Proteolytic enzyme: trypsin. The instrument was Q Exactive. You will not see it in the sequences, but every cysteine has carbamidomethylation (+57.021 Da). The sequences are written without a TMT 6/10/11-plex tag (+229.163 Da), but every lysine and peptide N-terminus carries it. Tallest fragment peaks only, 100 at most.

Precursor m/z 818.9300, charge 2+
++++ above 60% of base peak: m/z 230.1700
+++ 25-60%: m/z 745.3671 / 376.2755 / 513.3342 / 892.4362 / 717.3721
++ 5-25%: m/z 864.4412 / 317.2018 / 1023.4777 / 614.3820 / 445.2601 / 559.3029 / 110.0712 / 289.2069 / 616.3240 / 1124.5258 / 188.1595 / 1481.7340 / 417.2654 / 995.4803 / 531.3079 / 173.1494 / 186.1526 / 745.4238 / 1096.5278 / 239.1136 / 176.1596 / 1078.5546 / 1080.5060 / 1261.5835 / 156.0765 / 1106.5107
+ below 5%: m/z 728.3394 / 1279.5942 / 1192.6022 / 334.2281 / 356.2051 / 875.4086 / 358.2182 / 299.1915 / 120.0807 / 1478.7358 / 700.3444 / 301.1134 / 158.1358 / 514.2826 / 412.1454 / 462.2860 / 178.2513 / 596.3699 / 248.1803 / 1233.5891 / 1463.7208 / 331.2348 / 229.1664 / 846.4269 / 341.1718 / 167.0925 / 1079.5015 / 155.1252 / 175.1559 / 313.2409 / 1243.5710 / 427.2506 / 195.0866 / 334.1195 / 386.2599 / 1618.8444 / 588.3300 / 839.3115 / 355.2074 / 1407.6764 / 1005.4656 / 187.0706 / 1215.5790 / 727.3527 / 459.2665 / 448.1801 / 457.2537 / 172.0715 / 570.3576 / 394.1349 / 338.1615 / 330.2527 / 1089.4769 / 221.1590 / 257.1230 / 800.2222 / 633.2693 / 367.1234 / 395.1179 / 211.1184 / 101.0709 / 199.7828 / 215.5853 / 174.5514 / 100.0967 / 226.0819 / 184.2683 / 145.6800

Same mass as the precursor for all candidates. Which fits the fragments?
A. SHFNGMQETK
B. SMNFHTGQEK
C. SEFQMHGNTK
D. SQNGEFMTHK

D fits best. b and y ions matched to peaks: 3 for A, 4 for B, 3 for C and 15 for D.

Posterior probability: 0.99
Ion assignments: 376.28 = y1; 513.33 = y2; 614.38 = y3; 745.42 = y4; 1078.55 = y7; 1192.60 = y8; 317.20 = b1; 445.26 = b2; 559.30 = b3; 616.32 = b4; 745.37 = b5; 892.44 = b6; 1023.48 = b7; 1124.53 = b8; 1261.58 = b9; 596.37 = y3-H2O; 427.25 = b2-H2O; 727.35 = b5-H2O; 728.34 = b5-NH3; 875.41 = b6-NH3; 1005.47 = b7-H2O; 1106.51 = b8-H2O; 1243.57 = b9-H2O; 289.21 = a1; 417.27 = a2; 531.31 = a3; 588.33 = a4; 717.37 = a5; 864.44 = a6; 995.48 = a7; 1096.53 = a8; 1233.59 = a9; 172.07 = internal NG; 187.07 = internal GE; 211.12 = internal TH-CO; 239.11 = internal TH; 301.11 = internal NGE; 448.18 = internal NGEF; 101.07 = immonium Q; 110.07 = immonium H; 120.08 = immonium F; 230.17 = cleaved tag